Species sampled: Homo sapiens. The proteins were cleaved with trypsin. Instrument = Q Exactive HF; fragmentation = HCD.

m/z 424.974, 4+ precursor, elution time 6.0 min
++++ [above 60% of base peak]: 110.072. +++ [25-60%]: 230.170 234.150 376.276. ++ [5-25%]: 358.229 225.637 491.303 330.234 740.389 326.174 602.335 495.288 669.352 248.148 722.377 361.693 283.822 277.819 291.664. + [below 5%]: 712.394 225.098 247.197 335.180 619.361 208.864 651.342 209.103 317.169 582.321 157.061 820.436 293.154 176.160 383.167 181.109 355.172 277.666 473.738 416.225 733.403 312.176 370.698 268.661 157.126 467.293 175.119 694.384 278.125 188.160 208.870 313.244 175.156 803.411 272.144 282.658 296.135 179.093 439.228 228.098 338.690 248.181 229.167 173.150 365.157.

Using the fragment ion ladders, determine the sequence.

Precursor m/z 424.974 at 4+ works out to 1695.867 Da neutral mass.

Reading the y ions from the C-terminus, with water plus a proton (19.018) as the start:
y1 376.276: +357.258 = K(+229.16)
y2 491.303: +115.027 = D
y3 619.361: +128.058 = Q
y4 733.403: +114.042 = N
y5 820.436: +87.033 = S
The gap from the last y ion to the whole peptide (MH+) is 876.44, which corresponds to a stretch of undetermined residues

Stepping through the b ions from the N-terminus, beginning from a proton (1.007):
b1 358.229: +357.222 = Q with the terminal +229.16
b2 495.288: +137.059 = H
b3 582.321: +87.033 = S
b4 669.352: +87.031 = S
b5 740.389: +71.037 = A

b 740.389 plus y 820.436 differs from the neutral mass plus two protons by 137.06 = H

[TMT6plex]-QHSSAHSNQDK[TMT6plex], calculated mass 1695.869 Da, is the peptide that was matched.

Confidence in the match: confident, 99%
What each peak is: imm(H) at 110.072, cleaved tag at 230.170, y1 at 376.276, b1 at 358.229, y2 at 491.303, a1 at 330.234, b5 at 740.389, b4-H2O(2+) at 326.174, y3-NH3 at 602.335, b2 at 495.288, b4 at 669.352, b2(2+) at 248.148, b5-H2O at 722.377, b5-H2O(2+) at 361.693, b3(2+) at 291.664, a5 at 712.394, internal-HS at 225.098, b4(2+) at 335.180, y3 at 619.361, b4-H2O at 651.342, internal-AH at 209.103, b3 at 582.321, y5 at 820.436, b6(3+) at 293.154, internal-HSSA at 383.167, internal-AH-CO at 181.109, b7-H2O(2+) at 473.738, y4 at 733.403, b5(2+) at 370.698, a2 at 467.293, internal-SAH-H2O at 278.125, y5-NH3 at 803.411, b3-H2O(2+) at 282.658, internal-SAH at 296.135, b6(2+) at 439.228